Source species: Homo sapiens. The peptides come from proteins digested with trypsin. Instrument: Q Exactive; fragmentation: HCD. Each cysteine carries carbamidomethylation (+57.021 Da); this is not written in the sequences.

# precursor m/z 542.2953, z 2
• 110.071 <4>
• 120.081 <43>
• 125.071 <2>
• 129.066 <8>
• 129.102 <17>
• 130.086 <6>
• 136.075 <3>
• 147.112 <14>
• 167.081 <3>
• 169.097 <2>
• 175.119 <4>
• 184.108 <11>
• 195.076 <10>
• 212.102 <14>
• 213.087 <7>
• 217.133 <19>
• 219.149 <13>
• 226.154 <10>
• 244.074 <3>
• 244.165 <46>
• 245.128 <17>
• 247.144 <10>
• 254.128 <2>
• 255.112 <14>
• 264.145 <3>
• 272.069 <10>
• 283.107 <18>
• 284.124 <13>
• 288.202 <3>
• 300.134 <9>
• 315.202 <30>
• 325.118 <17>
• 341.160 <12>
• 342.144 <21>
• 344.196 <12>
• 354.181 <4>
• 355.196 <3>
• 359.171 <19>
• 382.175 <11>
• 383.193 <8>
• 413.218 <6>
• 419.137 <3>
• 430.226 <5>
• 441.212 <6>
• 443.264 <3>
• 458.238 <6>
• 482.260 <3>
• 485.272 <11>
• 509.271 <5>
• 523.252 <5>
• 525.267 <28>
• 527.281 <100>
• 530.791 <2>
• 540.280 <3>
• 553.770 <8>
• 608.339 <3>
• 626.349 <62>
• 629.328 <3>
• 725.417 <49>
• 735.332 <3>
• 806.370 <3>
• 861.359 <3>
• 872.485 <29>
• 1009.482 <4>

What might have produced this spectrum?
NPFVVPDAPK [99%]

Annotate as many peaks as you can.
mz,ion
120.081,F immonium
129.102,y1-H2O+
130.086,y1-NH3+
147.112,y1+
169.097,internal AP
184.108,a2+
195.076,b2-NH3+
212.102,b2+
213.087,internal PD
217.133,internal PF-CO
219.149,internal FV-CO
226.154,y2-H2O+
244.165,y2+
245.128,internal PF
247.144,internal FV
264.145,y5++
284.124,internal PDA
315.202,y3+
341.160,b3-H2O+
342.144,b3-NH3+
344.196,internal PFV
359.171,b3+
383.193,internal VPDA
430.226,y4+
441.212,b4-NH3+
443.264,internal PFVV
458.238,b4+
485.272,y9++
509.271,y5-H2O+
527.281,y5+
540.280,b5-NH3+
608.339,y6-H2O+
626.349,y6+
725.417,y7+
872.485,y8+

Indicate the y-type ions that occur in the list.
y1, y2, y3, y4, y5, y6, y7, y8 and y9.

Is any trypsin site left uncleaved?
It has none.